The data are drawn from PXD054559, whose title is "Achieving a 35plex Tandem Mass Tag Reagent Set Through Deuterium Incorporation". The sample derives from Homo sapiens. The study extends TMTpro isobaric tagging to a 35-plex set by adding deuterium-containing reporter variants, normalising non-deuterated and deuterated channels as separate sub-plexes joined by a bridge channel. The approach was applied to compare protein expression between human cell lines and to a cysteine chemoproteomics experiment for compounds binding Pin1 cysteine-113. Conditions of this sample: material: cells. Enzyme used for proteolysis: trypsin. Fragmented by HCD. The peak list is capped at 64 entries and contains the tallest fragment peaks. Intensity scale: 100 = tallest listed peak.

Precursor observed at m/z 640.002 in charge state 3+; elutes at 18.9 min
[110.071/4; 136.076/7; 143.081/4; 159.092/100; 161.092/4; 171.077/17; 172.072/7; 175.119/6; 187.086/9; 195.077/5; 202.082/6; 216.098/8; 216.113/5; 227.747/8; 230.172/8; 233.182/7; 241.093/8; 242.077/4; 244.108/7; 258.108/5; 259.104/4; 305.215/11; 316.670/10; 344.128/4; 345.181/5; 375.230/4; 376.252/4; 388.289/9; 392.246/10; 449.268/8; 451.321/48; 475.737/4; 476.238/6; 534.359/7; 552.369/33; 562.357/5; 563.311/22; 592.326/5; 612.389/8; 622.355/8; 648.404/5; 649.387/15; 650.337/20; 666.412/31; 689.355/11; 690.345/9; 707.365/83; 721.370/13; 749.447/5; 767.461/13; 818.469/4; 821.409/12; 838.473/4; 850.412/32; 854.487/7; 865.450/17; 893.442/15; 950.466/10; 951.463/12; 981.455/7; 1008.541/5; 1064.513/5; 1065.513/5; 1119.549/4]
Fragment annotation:
  451.321 y1
  552.369 y2
  666.412 y3
  767.461 y4
  854.487 y5
  392.246 b1
  449.268 b2
  563.311 b3
  707.365 b5
  893.442 b6
  950.466 b7
  1064.513 b8
  534.359 y2-18
  648.404 y3-18
  649.387 y3-17
  749.447 y4-18
  375.230 y4-18^2
  689.355 b5-18
  690.345 b5-17
  865.450 a6
  172.072 int(GN)
  202.082 int(NS)
  216.098 int(TN)
  216.113 int(GW-28)
  241.093 int(GNS-18)
  244.108 int(GW)
  259.104 int(GNS)
  159.092 Imm-W
  305.215 intact tag
  951.463 b7 iso1
  1065.513 b8 iso1
Interpretation: (tmtpro)-SGNSGWGNSTNTK(tmtpro) (0.99)
PTMs: a TMTpro tag on the N-terminus and a TMTpro tag on K13 | Formula: C68[13C]14H130N20[15N]4O28 | Backbone bonds with an ion: 11 of 12 | From protein: Trinucleotide repeat-containing gene 6C protein (TNRC6C, Q9HCJ0) | Protein positions: 846-858 | Protein's organism: Homo sapiens | Observed mass: 1916.984 Da